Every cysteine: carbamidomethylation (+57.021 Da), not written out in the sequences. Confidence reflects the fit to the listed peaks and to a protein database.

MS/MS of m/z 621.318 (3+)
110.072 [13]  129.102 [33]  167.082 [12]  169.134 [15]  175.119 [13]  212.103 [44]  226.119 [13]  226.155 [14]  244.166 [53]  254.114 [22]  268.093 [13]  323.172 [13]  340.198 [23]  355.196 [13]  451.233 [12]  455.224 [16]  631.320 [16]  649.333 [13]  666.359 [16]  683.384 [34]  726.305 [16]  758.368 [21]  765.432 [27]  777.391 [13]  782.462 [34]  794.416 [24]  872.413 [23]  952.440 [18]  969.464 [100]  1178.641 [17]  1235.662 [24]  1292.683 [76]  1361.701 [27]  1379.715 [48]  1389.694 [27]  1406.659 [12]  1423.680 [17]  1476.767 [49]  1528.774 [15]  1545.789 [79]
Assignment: VPNKPTQQPNEEQQPK (confidence 0.90)
Chemical formula: C79H128N24O28
Theoretical neutral mass: 1860.9330 Da
Matched intensity: 39%
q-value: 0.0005
Neutral mass: 1860.932 Da
Assignments: {"129.10": "y1-H2O", "169.13": "a2", "226.16": "y2-H2O", "244.17": "y2", "340.20": "int. PNK", "355.20": "y3-NH3", "455.22": "int. PTQQ", "666.36": "int. PNKPTQ", "726.31": "int. PNEEQQ", "758.37": "y6", "765.43": "b7", "872.41": "y7", "952.44": "y8-NH3", "969.46": "y8", "1406.66": "y12-NH3", "1423.68": "y12"}

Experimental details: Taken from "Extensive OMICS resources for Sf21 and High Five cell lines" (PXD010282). Organisms in this study: Spodoptera frugiperda and Trichoplusia ni. The sample: strain: Sf21; material: cells; extract: tryptic peptides, high pH reversed-phase prefractionated; method: MaxQuant Andromeda peak list, HCD FTMS. Digestion of the proteins employed trypsin. The peak lists were processed by MaxQuant, which moves fragments of known charge to their 1+ m/z.